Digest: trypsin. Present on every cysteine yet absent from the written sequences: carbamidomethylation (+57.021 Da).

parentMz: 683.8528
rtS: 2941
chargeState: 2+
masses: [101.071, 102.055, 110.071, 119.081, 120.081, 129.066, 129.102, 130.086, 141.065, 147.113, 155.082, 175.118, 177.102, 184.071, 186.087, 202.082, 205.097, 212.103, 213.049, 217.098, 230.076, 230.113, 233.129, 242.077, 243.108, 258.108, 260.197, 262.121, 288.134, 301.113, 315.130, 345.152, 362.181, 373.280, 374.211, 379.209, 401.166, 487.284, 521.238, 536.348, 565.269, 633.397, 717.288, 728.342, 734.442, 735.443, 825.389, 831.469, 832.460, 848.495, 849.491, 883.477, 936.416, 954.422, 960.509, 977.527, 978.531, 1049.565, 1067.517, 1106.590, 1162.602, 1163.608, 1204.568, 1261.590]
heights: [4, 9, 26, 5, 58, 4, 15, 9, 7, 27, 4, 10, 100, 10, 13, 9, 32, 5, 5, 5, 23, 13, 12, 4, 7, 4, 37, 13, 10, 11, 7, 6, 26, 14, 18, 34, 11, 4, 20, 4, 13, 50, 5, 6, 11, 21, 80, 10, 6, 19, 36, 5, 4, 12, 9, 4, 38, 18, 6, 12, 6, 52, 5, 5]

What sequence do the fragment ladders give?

Charge 2+ and m/z 683.8528 put the neutral mass of the precursor at 1365.691 Da.

y series, C-terminal residue first, counted from water plus a proton (19.018):
y1 147.113: +128.095 = K
y2 260.197: +113.084 = L/I
y3 373.280: +113.083 = L/I
y4 536.348: +163.068 = Y
y5 633.397: +97.049 = P
y6 734.442: +101.045 = T
y7 848.495: +114.053 = N
y8 977.527: +129.032 = E
y? 1162.602: +185.075 = a gap, perhaps A + N, or G + Q
End of the y ladder to MH+: 204.10 = a gap, perhaps F + G

b series, reading in from the N-terminus, initial value a proton (1.007):
b2 205.097: +204.090 = a gap, perhaps F + G
b3 262.121: +57.024 = G

Given the precursor mass, the b ion at 262.121 and the y ion at 977.527 break bonds that are 128.06 apart: a gap, perhaps Q, or A + G

Sequence with mass gaps: [204.090 Da]G[128.06 Da]ENTPYLLK. L = Leu or Ile.

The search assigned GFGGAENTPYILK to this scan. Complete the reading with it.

204.090 = GF (calculated 204.090)
128.06 = GA (calculated 128.059)
The whole peptide comes to 1365.693 Da, against 1365.691 measured.

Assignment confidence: 99%
Explained peaks:
E immonium 102.055
F immonium 120.081
y1-H2O 129.102
y1-NH3 130.086
y1 147.113
a2 177.102
internal GGA 186.087
b2 205.097
internal GAE 258.108
y2 260.197
b3 262.121
internal AEN 315.130
y3 373.280
y4 536.348
y5 633.397
b8-NH3 717.288
y6 734.442
y7-NH3 831.469
y7 848.495
y8-NH3 960.509
y8 977.527
y11 1162.602
Apparently also in the isolation window: NDATQEQTDVHSFGHLEPYADGFR, 4+, precursor 684.31. Ions: y1 175.118, b2 230.076, b3 301.113, y3 379.209, y5 565.269, y7 825.389, y9 1067.517, y10 1204.568, y11 1261.590